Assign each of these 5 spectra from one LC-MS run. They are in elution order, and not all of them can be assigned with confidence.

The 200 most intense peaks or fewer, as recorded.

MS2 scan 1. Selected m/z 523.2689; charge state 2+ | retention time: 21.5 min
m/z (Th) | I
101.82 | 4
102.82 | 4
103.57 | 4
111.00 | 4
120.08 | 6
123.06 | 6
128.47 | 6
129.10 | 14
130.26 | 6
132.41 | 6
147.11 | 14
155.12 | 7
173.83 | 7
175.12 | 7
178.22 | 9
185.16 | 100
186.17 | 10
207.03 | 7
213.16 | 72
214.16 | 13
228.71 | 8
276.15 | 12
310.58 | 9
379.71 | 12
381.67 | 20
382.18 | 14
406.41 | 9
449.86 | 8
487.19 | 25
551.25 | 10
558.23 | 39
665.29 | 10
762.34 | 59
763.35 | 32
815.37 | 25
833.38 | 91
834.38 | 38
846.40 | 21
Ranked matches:
  VIAPNGW(diox)EK | 85%
Molecular formula: C47H72N12O15
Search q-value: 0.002
Measured neutral mass: 1044.523 Da
Marked peaks:
  185.16 a2
  833.38 y7
  213.16 b2
  762.34 y6
  834.38 y7 isotope
  763.35 y6 isotope
  815.37 y7-H2O
  487.19 internal PNGW(diox)
  381.67 y6++
  382.18 y6++ isotope
  147.11 y1
  129.10 y1-H2O
  214.16 b2 isotope
  276.15 y2
  551.25 y4
  186.17 a2 isotope
  665.29 y5

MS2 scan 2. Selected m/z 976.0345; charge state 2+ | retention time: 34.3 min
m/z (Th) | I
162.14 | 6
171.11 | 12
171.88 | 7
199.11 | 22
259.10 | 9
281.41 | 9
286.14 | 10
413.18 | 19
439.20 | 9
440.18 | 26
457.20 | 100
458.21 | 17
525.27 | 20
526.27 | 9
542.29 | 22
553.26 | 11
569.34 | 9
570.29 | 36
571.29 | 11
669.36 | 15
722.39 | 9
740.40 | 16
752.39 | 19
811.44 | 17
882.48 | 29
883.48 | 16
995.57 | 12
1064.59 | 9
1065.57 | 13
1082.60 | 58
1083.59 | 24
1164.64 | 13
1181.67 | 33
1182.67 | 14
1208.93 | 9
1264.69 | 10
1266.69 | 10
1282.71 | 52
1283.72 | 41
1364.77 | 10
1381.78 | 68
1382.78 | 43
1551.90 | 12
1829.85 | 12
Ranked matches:
  (+26)-TASNGIVTVSLAAGNHTIAK | 80%
Measured neutral mass: 1950.054 Da
Marked peaks:
  457.20 b5
  1381.78 y14
  1082.60 y11
  1282.71 y13
  1382.78 y14 isotope
  1283.72 y13 isotope
  570.29 b6
  1181.67 y12
  882.48 y9
  440.18 b5-NH3
  1083.59 y11 isotope
  199.11 b2
  542.29 a6
  752.39 b8-H2O
  458.21 b5 isotope
  811.44 y8
  740.40 y7
  883.48 y9 isotope
  669.36 b7
  1182.67 y12 isotope
  1164.64 y12-NH3
  1065.57 y11-NH3
  171.11 a2
  995.57 y10
  1551.90 y16
  571.29 b6 isotope
  553.26 b6-NH3
  286.14 b3
  722.39 y7-H2O
  1064.59 y11-H2O
  439.20 b5-H2O
  259.10 internal SNG
  569.34 y5

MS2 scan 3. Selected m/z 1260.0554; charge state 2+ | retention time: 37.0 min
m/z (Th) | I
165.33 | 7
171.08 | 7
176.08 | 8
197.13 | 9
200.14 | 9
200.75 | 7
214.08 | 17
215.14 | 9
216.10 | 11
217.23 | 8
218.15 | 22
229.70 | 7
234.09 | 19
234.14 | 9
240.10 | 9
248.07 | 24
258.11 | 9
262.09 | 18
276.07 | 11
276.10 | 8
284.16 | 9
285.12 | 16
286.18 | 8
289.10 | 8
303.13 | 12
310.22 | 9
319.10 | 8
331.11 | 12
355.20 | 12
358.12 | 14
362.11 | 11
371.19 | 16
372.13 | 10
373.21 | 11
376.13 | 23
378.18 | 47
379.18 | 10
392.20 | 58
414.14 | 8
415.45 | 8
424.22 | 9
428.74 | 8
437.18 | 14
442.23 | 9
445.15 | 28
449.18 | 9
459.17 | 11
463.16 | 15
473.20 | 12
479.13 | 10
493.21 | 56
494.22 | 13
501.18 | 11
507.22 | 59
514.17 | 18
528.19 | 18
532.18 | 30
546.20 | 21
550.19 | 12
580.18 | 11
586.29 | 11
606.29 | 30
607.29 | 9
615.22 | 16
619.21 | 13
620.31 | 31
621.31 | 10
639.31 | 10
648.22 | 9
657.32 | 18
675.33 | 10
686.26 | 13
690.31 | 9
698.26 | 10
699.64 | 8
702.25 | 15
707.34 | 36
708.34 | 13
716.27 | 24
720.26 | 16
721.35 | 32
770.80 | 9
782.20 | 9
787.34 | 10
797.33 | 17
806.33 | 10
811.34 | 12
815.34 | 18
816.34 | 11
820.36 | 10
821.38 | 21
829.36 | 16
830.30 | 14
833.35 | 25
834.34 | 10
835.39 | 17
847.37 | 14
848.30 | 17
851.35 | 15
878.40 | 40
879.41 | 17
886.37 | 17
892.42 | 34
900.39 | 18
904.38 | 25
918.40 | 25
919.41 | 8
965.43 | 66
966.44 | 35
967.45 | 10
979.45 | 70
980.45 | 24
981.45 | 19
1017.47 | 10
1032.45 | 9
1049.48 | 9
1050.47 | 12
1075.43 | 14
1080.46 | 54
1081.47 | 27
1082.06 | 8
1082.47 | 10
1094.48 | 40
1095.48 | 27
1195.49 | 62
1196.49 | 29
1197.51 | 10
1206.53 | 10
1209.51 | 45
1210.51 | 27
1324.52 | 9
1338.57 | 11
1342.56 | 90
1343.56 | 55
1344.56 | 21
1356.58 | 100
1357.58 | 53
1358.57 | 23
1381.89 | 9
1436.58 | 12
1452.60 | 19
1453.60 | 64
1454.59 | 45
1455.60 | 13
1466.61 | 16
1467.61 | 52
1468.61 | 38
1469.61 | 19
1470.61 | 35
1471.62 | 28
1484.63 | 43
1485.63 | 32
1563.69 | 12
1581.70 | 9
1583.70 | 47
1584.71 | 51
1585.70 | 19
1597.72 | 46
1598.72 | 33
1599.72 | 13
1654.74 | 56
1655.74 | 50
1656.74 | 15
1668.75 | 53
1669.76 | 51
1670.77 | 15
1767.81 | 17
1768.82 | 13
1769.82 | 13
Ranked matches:
  SC(pam)GGTSSTLALQFDDSGNTLDC(cam)AK | 70%
Measured neutral mass: 2518.096 Da
Marked peaks:
  1342.56 y12
  965.43 y9
  1453.60 y13-NH3
  1195.49 y11
  1654.74 y15
  493.21 y4
  1343.56 y12 isotope
  1080.46 y10
  1584.71 y14 isotope
  1655.74 y15 isotope
  378.18 y3
  1583.70 y14
  1454.59 y13-NH3 isotope
  878.40 y8
  707.34 y6
  1470.61 y13
  966.44 y9 isotope
  606.29 y5
  1196.49 y11 isotope
  1471.62 y13 isotope
  1081.47 y10 isotope
  918.40 b10-H2O
  376.13 b4
  218.15 y2
  546.20 b6-H2O
  821.38 y7
  1344.56 y12 2nd isotope
  1452.60 y13-H2O
  1585.70 y14 2nd isotope
  234.09 a2
  262.09 b2
  879.41 y8 isotope
  1767.81 y16
  1656.74 y15 2nd isotope
  847.37 b9-H2O
  358.12 b4-H2O
  708.34 y6 isotope
  1768.82 y16 isotope
  1769.82 y16 2nd isotope
  494.22 y4 isotope
  1455.60 y13-NH3 2nd isotope
  303.13 internal GGTS
  216.10 internal GGT
  373.21 internal STLA
  459.17 b5-H2O
  1082.47 y10 2nd isotope
  967.45 y9 2nd isotope
  379.18 y3 isotope
  690.31 y6-NH3
  200.14 y2-H2O
  919.41 b10-H2O isotope
  289.10 internal C(pam)GG
  286.18 internal TLA

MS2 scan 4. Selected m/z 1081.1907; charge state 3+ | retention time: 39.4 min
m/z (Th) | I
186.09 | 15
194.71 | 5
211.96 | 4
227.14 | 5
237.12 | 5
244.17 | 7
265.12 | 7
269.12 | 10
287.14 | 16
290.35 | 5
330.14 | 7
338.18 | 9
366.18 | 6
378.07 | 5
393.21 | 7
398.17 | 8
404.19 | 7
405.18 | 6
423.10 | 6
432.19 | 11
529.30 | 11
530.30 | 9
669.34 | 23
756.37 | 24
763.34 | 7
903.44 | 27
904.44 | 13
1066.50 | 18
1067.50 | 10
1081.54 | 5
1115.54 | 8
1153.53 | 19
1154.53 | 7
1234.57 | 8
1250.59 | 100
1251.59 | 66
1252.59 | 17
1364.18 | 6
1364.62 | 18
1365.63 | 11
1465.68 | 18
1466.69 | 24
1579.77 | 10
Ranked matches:
  ANTYVLKPGDQFGGSQITNPSYFSPAYYR | 90%
Molecular formula: C149H213N37O45
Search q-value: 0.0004
Measured neutral mass: 3240.550 Da
Marked peaks:
  1250.59 y10
  1251.59 y10 isotope
  903.44 y7
  756.37 y6
  1466.69 y12 isotope
  669.34 y5
  1153.53 y9
  1465.68 y12
  1066.50 y8
  1364.62 y11
  1252.59 y10 2nd isotope
  287.14 b3
  186.09 b2
  904.44 y7 isotope
  432.19 b4-H2O
  1365.63 y11 isotope
  269.12 b3-H2O
  1067.50 y8 isotope
  338.18 y2
  398.17 internal PGDQ
  1154.53 y9 isotope
  265.12 internal TY
  330.14 internal GGSQ
  237.12 internal TY-CO

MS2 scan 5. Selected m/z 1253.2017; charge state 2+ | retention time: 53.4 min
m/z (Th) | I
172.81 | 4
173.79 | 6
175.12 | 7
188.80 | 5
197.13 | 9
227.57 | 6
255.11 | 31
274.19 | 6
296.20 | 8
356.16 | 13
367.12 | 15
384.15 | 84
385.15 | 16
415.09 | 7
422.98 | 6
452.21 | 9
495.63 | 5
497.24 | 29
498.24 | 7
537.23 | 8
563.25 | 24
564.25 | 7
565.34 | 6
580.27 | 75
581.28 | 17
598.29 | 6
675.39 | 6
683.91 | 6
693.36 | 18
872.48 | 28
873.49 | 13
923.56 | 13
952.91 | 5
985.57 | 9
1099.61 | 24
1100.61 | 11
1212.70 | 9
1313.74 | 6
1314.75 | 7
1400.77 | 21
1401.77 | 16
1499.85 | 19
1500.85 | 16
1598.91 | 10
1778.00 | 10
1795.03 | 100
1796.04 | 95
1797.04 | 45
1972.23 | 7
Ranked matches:
  (+26)-NNEITIPVVVSTINLPTVTAEVR | 90%
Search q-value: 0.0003
Measured neutral mass: 2504.389 Da
Marked peaks:
  1795.03 y17
  1796.04 y17 isotope
  384.15 b3
  580.27 b5-H2O
  1797.04 y17 2nd isotope
  255.11 b2
  497.24 b4
  872.48 y8
  1099.61 y10
  1400.77 y13
  1499.85 y14
  693.36 b6-H2O
  581.28 b5-H2O isotope
  1500.85 y14 isotope
  1401.77 y13 isotope
  385.15 b3 isotope
  367.12 b3-NH3
  873.49 y8 isotope
  356.16 a3
  1100.61 y10 isotope
  1598.91 y15
  1778.00 y17-NH3
  197.13 internal PV
  985.57 y9
  1212.70 y11
  296.20 internal PVV
  498.24 b4 isotope
  1314.75 y12 isotope
  175.12 y1
  598.29 b5
  1313.74 y12
  274.19 y2

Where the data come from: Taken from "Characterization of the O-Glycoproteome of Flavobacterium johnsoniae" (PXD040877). organism=Flavobacterium johnsoniae UW101. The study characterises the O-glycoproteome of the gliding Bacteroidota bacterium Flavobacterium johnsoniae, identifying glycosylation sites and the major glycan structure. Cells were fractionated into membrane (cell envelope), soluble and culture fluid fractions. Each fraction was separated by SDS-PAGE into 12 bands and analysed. Protein cleavage by trypsin. Spectra from Orbitrap Fusion Lumos.